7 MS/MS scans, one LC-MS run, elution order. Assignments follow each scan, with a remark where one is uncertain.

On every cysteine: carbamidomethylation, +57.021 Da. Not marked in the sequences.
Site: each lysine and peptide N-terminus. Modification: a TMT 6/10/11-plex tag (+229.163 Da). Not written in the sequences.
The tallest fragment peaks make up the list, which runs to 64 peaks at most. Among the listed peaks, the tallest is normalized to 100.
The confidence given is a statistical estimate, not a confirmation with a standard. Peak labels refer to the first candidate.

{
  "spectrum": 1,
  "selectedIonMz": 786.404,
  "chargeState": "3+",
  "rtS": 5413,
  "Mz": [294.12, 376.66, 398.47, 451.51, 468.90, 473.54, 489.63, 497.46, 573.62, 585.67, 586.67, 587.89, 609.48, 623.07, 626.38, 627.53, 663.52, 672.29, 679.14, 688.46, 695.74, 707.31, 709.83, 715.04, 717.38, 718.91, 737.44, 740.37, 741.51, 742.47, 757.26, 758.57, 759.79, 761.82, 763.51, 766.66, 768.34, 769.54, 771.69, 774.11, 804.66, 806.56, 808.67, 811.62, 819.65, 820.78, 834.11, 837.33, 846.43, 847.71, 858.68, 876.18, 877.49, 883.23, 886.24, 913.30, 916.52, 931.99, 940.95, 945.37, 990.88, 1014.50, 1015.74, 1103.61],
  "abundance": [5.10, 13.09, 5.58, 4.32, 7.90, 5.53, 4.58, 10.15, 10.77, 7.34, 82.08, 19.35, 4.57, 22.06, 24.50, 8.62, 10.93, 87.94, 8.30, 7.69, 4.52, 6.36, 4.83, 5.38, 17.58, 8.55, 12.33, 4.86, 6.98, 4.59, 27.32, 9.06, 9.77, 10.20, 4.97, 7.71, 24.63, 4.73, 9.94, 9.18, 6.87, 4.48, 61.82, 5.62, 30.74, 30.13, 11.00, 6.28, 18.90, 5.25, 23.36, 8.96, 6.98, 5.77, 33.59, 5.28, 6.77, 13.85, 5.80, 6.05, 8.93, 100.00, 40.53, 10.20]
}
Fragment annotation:
473.54	y6++
489.63	y2
586.67	y3
663.52	y10-H2O++
672.29	y10++
717.38	y4 or a4
846.43	y5
858.68	b5
886.24	b15-H3PO4++ or b14++
916.52	b7-H3PO4
1014.50	b7
Putative IDs:
- SNS(+79.97)FIGVPN(+0.98)GEVEMPLK (possible, 45%)
- SNS(+79.97)FIGVPNGEVEMPLK picked at isotope +1 (unlikely, 35%)
- S(+79.97)NSFIGVPNGEVEMPLK picked at isotope +1 (unlikely, 5%)
Organism: Homo sapiens

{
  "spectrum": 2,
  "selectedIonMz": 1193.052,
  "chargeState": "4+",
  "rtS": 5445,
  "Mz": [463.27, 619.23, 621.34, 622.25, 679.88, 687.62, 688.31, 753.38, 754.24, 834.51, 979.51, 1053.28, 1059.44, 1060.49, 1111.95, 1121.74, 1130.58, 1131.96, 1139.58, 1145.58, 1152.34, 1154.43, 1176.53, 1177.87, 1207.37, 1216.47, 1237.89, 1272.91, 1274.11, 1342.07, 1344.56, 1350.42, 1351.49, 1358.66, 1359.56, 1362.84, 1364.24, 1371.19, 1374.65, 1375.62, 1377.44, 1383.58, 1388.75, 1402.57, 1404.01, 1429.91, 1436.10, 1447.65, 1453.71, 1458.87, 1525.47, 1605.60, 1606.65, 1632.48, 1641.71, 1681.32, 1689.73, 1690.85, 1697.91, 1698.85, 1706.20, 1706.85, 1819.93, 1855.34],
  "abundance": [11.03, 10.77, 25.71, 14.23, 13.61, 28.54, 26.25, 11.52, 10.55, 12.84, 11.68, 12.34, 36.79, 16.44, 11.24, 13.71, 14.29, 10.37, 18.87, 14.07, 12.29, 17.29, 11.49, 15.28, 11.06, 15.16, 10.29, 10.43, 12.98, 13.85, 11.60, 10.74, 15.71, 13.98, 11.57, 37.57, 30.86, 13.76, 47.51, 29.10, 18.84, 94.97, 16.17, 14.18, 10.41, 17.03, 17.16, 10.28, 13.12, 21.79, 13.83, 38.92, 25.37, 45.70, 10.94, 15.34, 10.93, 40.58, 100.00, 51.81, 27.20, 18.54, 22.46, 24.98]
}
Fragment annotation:
463.27	y2
621.34	y4
679.88	y11++
753.38	y12++
834.51	y6
979.51	y16++ or y26+++
1059.44	y8
1060.49	y8 iso1
1130.58	y9
1177.87	y20++
1342.07	y24++
1358.66	y11
1359.56	y11 iso1
1362.84	b22++
1605.60	b11
1606.65	b11 iso1
1706.20	b28++
1819.93	b30++
1855.34	b31++
Putative IDs:
- AFDEDEDDPY(+79.97)VPMRPGVATPLVSSSDYM(+15.99)PMAPQNVSASK picked at isotope +1 (unlikely, 20%)
- AFDEDEDDPY(+79.97)VPMRPGVATPLVSSSDYMPM(+15.99)APQNVSASK picked at isotope +1 (unlikely, 20%)
- AFDEDEDDPYVPMRPGVAT(+79.97)PLVSSSDYMPM(+15.99)APQNVSASK picked at isotope +1 (unlikely, 20%)
- AFDEDEDDPYVPMRPGVATPLVS(+79.97)SSDYMPM(+15.99)APQNVSASK picked at isotope +1 (unlikely, 10%)
The site of the modification is ambiguous.

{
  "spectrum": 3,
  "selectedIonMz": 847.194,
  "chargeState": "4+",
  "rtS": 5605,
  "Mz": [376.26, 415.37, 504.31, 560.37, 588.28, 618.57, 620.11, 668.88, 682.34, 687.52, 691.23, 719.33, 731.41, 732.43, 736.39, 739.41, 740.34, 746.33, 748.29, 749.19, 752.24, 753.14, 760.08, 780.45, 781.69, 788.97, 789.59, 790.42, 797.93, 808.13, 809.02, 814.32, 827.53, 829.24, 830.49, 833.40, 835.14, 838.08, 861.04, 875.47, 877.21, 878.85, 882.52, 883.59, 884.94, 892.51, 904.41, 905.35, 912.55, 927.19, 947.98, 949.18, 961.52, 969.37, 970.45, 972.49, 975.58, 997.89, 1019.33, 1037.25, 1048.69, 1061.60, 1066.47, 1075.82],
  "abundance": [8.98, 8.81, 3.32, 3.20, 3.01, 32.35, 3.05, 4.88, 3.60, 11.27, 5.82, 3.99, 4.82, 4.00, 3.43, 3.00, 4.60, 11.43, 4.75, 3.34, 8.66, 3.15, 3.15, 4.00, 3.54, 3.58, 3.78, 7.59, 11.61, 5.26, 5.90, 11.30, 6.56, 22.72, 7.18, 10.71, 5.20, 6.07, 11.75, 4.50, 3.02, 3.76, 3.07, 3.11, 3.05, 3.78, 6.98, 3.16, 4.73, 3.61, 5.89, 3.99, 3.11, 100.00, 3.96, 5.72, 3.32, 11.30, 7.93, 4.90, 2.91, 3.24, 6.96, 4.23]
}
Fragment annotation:
376.26	y1
415.37	y5++
504.31	y2
618.57	y9++
752.24	b4
753.14	b4 iso1
829.24	y5
861.04	y14++
997.89	y17++
1037.25	b7
Putative IDs:
- S(+79.97)PEEPSTPGTVVSSPSISTPPIVPDIQK picked at isotope +1 (likely, 75%)
- SPEEPST(+79.97)PGTVVSSPSISTPPIVPDIQK picked at isotope +1 (unlikely, 10%)
- SPEEPS(+79.97)TPGTVVSSPSISTPPIVPDIQK picked at isotope +1 (unlikely, 5%)
The site of the modification is ambiguous.
Organism: Homo sapiens

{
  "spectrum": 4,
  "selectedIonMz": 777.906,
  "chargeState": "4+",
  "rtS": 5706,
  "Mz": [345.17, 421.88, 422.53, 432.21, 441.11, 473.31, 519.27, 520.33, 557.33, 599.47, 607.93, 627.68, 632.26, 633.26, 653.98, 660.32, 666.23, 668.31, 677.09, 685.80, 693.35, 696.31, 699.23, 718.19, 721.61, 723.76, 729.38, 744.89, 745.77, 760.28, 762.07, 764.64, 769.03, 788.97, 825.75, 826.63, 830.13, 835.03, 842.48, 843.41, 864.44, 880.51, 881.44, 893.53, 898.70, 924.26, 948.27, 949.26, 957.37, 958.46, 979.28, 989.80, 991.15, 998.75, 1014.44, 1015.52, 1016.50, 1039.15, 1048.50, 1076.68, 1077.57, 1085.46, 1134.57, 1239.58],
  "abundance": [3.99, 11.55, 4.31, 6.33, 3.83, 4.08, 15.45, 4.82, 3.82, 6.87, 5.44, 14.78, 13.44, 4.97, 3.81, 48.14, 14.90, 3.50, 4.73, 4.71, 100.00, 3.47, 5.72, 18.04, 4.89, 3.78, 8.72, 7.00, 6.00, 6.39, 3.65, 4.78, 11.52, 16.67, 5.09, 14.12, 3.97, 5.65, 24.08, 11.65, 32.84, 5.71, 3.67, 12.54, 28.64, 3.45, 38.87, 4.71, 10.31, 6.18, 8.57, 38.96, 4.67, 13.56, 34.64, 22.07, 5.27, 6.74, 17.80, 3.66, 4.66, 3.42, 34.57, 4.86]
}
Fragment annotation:
345.17	y3
421.88	y8++
432.21	y4
519.27	y5
520.33	y5 iso1
557.33	y11++
632.26	y6
633.26	y6 iso1
842.48	y8
843.41	y8 iso1
898.70	b15++ or b16-H3PO4++
948.27	y18++ or b16++
957.37	y9
958.46	y9 iso1
998.75	b17++
1014.44	y10
1015.52	y10 iso1
1048.50	b18++
1076.68	b19++
Putative IDs:
- PLPSAGS(+79.97)PTPTTHEIVTVGDPLLSSGLR (possible, 50%)
- PLPSAGSPTPTT(+79.97)HEIVTVGDPLLSSGLR (unlikely, 10%)
- PLPSAGSPT(+79.97)PTTHEIVTVGDPLLSSGLR (unlikely, 10%)
- PLPSAGSPTPT(+79.97)THEIVTVGDPLLSSGLR (unlikely, 10%)
The site of the modification is ambiguous.

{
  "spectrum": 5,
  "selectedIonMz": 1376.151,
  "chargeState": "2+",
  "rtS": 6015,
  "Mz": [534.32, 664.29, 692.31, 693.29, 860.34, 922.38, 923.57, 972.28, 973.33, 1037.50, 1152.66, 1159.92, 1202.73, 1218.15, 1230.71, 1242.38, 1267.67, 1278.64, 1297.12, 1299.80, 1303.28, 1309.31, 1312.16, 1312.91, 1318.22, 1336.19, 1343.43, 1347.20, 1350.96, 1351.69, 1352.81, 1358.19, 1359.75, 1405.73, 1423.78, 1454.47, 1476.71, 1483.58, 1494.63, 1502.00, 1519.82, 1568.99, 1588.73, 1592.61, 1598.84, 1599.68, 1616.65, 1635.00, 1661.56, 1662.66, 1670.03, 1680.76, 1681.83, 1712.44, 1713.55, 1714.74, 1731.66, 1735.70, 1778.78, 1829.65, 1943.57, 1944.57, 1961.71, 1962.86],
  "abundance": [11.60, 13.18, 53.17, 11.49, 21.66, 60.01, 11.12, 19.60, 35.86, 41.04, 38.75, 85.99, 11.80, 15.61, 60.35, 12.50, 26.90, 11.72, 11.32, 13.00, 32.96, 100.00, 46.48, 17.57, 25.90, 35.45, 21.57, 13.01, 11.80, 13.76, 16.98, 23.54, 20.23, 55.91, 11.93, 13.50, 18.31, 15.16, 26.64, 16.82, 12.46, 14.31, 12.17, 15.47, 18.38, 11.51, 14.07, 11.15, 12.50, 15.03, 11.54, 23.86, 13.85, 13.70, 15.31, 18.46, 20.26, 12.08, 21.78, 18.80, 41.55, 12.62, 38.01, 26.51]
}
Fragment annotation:
534.32	y3
664.29	a4
692.31	b4
693.29	b4 iso1
860.34	b6
922.38	y6
923.57	y6 iso1
973.33	b7
1037.50	y7
1152.66	y8
1218.15	y20++
1230.71	b10
1267.67	y9
1423.78	y11-H3PO4
1494.63	y12-H3PO4
1592.61	y12
1616.65	b14-H3PO4
1680.76	y14-H3PO4
1681.83	y14-H3PO4 iso1
1714.74	b14
1731.66	b15-H3PO4
1778.78	y14
1829.65	b15
1961.71	y17-H3PO4
Putative IDs:
- SPMFPALGEASS(+79.97)DDDLFQSAK (likely, 70%)
- SPMFPALGEAS(+79.97)SDDDLFQSAK (unlikely, 25%)
The site of the modification is ambiguous.

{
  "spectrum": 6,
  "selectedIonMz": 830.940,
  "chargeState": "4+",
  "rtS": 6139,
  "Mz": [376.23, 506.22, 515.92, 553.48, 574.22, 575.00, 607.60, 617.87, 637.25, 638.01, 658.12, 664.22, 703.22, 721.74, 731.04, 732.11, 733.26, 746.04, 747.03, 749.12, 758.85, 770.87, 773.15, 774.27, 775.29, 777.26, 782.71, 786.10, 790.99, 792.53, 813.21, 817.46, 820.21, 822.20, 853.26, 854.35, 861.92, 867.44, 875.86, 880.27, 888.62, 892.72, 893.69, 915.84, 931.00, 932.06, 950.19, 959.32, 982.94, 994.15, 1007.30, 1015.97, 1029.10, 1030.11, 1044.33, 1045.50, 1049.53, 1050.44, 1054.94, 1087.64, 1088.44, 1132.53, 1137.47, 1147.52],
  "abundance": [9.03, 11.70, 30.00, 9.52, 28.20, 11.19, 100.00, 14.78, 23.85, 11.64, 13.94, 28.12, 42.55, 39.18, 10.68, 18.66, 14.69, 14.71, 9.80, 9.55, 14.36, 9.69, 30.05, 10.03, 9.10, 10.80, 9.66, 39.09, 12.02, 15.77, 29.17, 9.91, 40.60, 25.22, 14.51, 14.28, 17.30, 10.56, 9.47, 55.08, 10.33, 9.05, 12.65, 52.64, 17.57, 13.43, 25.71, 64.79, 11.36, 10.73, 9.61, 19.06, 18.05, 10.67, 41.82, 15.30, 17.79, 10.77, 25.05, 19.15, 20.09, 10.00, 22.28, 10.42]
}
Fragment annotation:
607.60	y8++
721.74	y10++
773.15	b14-H2O++
786.10	y11++
875.86	b16++
880.27	y13++
915.84	y14++
959.32	y15++
1044.33	y17++
1049.53	b9-H3PO4
1050.44	b9-H3PO4 iso1
1087.64	y18++
1137.47	y19++
1147.52	b9
Putative IDs:
- PST(+79.97)PGLSVVSGISATSEDIPNKIEDLR (possible, 50%)
- PSTPGLS(+79.97)VVSGISATSEDIPNKIEDLR (unlikely, 30%)
- PS(+79.97)TPGLSVVSGISATSEDIPNKIEDLR (unlikely, 20%)
The site of the modification is ambiguous.
Organism: Homo sapiens

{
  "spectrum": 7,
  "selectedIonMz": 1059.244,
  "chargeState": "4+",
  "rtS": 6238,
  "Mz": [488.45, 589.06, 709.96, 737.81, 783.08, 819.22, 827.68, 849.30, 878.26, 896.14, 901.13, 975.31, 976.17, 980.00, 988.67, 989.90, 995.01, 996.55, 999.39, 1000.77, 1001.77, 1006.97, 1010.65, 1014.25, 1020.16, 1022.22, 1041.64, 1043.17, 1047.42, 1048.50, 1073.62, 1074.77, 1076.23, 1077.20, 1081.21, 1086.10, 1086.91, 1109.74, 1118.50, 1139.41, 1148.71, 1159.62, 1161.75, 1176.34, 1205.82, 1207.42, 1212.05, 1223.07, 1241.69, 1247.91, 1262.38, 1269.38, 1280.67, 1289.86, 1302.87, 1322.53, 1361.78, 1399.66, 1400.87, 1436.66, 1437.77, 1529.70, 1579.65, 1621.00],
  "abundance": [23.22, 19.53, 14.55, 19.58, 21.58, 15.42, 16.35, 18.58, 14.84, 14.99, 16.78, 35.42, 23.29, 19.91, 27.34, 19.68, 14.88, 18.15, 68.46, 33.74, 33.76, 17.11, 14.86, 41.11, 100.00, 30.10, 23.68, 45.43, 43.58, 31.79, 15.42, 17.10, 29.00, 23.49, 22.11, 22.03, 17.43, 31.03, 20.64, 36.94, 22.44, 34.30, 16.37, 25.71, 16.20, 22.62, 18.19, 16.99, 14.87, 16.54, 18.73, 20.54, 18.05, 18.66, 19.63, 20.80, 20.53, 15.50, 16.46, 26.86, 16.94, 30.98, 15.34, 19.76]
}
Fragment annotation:
737.81	y14++
878.26	y8
975.31	y9
976.17	y9 iso1
999.39	y19++
1047.42	a8
1109.74	b19-H2O++
1118.50	b19++
1207.42	y11
1280.67	b23-H2O++
1289.86	b23++
1322.53	y25++
1436.66	b11
1437.77	b11 iso1
1579.65	y30++ or b28++
Putative IDs:
- QTQFGGLNTPYPGGLNTPYPGGMT(+79.97)PGLMTPGTGELDMR picked at isotope +1 (likely, 75%)
- QTQFGGLNTPYPGGLN(+0.98)TPYPGGMT(+79.97)PGLMTPGTGELDMR (unlikely, 5%)
The extra dalton could be deamidation or an isotope peak.

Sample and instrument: The sample was obtained from Homo sapiens. The sample: strain: HEK293T; material: cells; extract: phosphopeptide enrichment (Fe-NTA); fraction: 6. The digesting enzyme was trypsin. MS instrument: Orbitrap Fusion Lumos | fragmentation: CID. Low-resolution MS/MS; allow 0.5 m/z on fragment masses.